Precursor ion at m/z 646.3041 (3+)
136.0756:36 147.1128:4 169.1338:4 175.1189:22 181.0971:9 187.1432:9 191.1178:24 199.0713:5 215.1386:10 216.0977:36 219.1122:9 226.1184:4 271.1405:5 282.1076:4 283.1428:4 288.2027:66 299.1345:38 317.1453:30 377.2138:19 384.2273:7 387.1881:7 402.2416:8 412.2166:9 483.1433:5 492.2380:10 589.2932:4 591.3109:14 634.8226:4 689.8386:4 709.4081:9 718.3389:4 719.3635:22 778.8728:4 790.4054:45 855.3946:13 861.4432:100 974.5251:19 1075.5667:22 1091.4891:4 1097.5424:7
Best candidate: AFYC(cam)QGINKHEDADIR
ID confidence: probable, 90%
Mods: carbamidomethylation on C4
Formula: C83H125N25O27S
Error: +0.4 ppm
Share of listed intensity explained: 29%
Bonds covered: 7 of 15
Protein: Beta-glucuronidase (DPMN_007002, A0A9D4MWH5)
Measured neutral mass: 1935.890 Da
Residues the ladder does not order: A1-F2, Y3-I7, N8-K9, D12-D14
Assignments: 136.0756 [imm Y], 175.1189 [y1], 191.1178 [a2], 219.1122 [b2], 288.2027 [y2], 589.2932 [y5], 689.8386 [y12-NH3(2+)], 718.3389 [y6], 855.3946 [y7], 1097.5424 [y9]

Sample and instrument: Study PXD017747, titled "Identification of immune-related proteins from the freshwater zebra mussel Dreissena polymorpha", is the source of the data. The sample under study is from Dreissena polymorpha. Proteins were digested with trypsin. MS/MS acquired on Q Exactive HF.